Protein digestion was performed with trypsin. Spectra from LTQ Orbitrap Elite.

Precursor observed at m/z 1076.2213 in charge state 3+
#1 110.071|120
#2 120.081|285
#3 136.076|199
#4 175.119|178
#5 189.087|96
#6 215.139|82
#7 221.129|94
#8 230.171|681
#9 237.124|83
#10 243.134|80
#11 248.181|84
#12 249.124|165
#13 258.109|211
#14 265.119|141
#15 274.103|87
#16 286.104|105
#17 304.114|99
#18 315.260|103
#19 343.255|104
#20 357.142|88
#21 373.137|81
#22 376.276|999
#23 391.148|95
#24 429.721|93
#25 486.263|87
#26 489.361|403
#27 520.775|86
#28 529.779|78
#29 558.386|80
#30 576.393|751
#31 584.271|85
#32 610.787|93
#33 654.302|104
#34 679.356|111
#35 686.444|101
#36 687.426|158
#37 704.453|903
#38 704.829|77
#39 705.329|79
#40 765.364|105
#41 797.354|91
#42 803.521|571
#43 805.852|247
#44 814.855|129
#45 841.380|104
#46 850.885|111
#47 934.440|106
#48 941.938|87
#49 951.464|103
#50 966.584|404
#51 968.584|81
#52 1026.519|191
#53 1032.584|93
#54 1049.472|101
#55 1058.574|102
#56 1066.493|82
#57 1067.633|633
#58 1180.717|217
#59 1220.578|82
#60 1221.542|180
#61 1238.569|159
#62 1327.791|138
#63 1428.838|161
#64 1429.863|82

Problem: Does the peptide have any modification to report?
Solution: Yes, the following: a TMT 6/10/11-plex tag on K27.

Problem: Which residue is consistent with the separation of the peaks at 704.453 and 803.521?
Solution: They sit 99.068 apart, and that matches valine (V) (residue mass 99.068).

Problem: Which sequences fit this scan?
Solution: QELEQHSVDTASTSDAVTFITYVQSLK(tmt)
Estimated confidence: 0.99
Other possibilities: none

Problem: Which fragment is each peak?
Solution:
- Imm-H, 110.071
- Imm-F, 120.081
- Imm-Y, 136.076
- int(ST), 189.087
- int(IT), 215.139
- int(TF-CO), 221.129
- cleaved tag, 230.171
- int(TY-CO), 237.124
- int(EL), 243.134
- int(TF), 249.124
- b2, 258.109
- int(TY), 265.119
- int(SDA), 274.103
- int(TSD-H2O), 286.104
- int(TSD), 304.114
- y1, 376.276
- int(STSD), 391.148
- y2, 489.361
- y3-H2O, 558.386
- y3, 576.393
- b10²⁺, 584.271
- b11-H2O²⁺, 610.787
- b12-H2O²⁺, 654.302
- y4-H2O, 686.444
- y4-NH3, 687.426
- y4, 704.453
- b13-H2O²⁺, 704.829
- b13-H2O²⁺+i, 705.329
- b6, 765.364
- y5, 803.521
- b15-H2O²⁺, 805.852
- b15²⁺, 814.855
- b16-H2O²⁺, 841.380
- b8-NH3, 934.440
- b8, 951.464
- y6, 966.584
- b9, 1066.493
- y7, 1067.633
- y8, 1180.717
- b11-NH3, 1221.542
- b11, 1238.569
- y9, 1327.791
- y10, 1428.838

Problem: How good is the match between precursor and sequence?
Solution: m/z (calc) = 1076.2154; error = +5.5 ppm.

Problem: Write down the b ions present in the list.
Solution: b2, b6, b8, b9, b10, b11 and b15.

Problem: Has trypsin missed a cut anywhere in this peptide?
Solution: No site was missed.

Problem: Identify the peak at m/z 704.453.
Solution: m/z 704.453, ion y4, the last 4 residues (QSLK), charge 1+.